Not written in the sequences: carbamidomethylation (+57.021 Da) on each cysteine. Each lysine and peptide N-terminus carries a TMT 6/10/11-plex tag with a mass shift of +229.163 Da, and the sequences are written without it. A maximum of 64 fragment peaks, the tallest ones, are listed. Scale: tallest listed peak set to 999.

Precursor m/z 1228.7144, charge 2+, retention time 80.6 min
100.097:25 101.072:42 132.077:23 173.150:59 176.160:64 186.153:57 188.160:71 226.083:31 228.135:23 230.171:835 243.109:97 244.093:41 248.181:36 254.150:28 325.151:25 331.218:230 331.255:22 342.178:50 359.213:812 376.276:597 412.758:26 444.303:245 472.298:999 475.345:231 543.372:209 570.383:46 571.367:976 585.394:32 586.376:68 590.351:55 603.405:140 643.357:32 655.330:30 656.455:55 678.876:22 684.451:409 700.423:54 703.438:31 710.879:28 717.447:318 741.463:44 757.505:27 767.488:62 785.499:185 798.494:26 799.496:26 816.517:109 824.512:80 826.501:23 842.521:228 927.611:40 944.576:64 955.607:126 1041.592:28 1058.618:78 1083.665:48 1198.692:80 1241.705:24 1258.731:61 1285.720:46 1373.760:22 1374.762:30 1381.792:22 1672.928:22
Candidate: ELVLTGLQDSLNQVNQVK
Certainty: 99%
Calculated monoisotopic mass: 2455.4052 Da; Matched intensity: 91%; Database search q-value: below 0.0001; Source protein: CAP-Gly domain-containing linker protein 1 (Clip1, Q922J3); Species: Mus musculus; Neutral mass: 2455.414 Da; Residues whose order the peaks leave open: none
Interpreted peaks: 101.072 -> imm Q | 228.135 -> internal LN | 230.171 -> whole tag | 243.109 -> internal NQ | 244.093 -> internal QD | 331.218 -> a1 | 342.178 -> internal NQV | 359.213 -> b1 | 376.276 -> y1 | 444.303 -> a2 | 472.298 -> b2 | 475.345 -> y2 | 543.372 -> a3 | 571.367 -> b3 | 585.394 -> y3-H2O | 586.376 -> y3-NH3 | 603.405 -> y3 | 656.455 -> a4 | 678.876 -> y10-NH3 2+ | 684.451 -> b4 | 700.423 -> y4-NH3 | 717.447 -> y4 | 757.505 -> a5 | 767.488 -> b5-H2O | 785.499 -> b5 | 799.496 -> y5-NH3 | 816.517 -> y5 | 824.512 -> b6-H2O | 842.521 -> b6 | 927.611 -> a7 | 944.576 -> y6 | 955.607 -> b7 | 1041.592 -> y7-NH3 | 1058.618 -> y7 | 1083.665 -> b8 | 1198.692 -> b9 | 1241.705 -> y9-NH3 | 1258.731 -> y9 | 1285.720 -> b10 | 1373.760 -> y10 | 1374.762 -> y10 13C | 1381.792 -> b11-NH3

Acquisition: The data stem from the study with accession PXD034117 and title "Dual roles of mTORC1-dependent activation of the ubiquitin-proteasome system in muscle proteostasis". Sample organism: Mus musculus. Experimental condition: material: skeletal muscle. Cleaved with trypsin. Spectra were acquired on Q Exactive HF.